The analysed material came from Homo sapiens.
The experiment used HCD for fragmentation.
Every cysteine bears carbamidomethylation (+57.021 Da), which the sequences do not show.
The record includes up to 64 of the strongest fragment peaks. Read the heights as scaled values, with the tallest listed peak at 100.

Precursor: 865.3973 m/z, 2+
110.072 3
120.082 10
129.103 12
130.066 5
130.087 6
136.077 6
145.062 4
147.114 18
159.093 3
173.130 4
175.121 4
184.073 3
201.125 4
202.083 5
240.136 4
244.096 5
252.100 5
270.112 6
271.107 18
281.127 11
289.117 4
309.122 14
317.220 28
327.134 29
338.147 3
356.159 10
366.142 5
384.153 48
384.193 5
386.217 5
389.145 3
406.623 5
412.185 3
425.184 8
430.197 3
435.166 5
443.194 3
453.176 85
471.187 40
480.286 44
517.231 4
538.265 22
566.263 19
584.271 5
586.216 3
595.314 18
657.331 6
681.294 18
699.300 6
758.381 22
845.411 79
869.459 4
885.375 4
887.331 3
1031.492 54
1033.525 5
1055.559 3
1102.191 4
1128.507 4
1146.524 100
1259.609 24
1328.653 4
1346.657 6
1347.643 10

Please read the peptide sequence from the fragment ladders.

The neutral mass of the precursor (m/z 865.3973, 2+) is 1728.780 Da.

y ladder, read from the C-terminal end, beginning with water plus a proton (19.018):
y1 147.114: +128.096 = K
y3 317.220: +170.106 = a gap, perhaps A + V, or G + L/I
y4 480.286: +163.066 = Y
y5 595.314: +115.028 = D
y6 758.381: +163.067 = Y
y7 845.411: +87.030 = S
y8 1031.492: +186.081 = W
y9 1146.524: +115.032 = D
y10 1259.609: +113.085 = L/I
y11 1346.657: +87.048 = S
From the last y ion to the whole peptide (MH+): 383.13 = residues not identified by this step

Stepping through the b ions from the N-terminus, beginning from a proton (1.007):
b(n) 270.112: +269.105 = residues not identified by this step
b(n) 327.134: +57.022 = G
b(n) 384.153: +57.019 = G
b(n) 471.187: +87.034 = S
b(n) 584.271: +113.084 = L/I
b(n) 699.300: +115.029 = D
b(n) 885.375: +186.075 = W

Together the steps give <gap 269.105>GGSLDWSYDY<gap 170.106>K, with each open stretch written as its mass. I and L are not distinguished.

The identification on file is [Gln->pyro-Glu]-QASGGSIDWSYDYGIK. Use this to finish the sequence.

[Gln->pyro-Glu]-QAS accounts for the 269.105 gap (calc. 269.101).
GI accounts for the 170.106 gap (calc. 170.106).
Whole peptide: calculated 1728.763 Da, measured 1728.780.

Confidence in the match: 99%
Assigned peaks:
1146.524 → y9
453.176 → b6-18
845.411 → y7
1031.492 → y8
384.153 → b5
480.286 → y4
471.187 → b6
327.134 → b4
317.220 → y3
1259.609 → y10
758.381 → y6
566.263 → b7-18
147.114 → y1
595.314 → y5
681.294 → b8-18
309.122 → b4-18
129.103 → y1-18
356.159 → a5
270.112 → b3
136.077 → Imm-Y
130.087 → y1-17
699.300 → b8
1346.657 → y11
202.083 → internal-SGG
252.100 → b3-18
584.271 → b7
366.142 → b5-18
1128.507 → y9-18
885.375 → b9
145.062 → internal-SG
173.130 → internal-SI-28
289.117 → internal-SGGS
201.125 → internal-SI
184.073 → internal-SGG-18
159.093 → Imm-W
443.194 → a6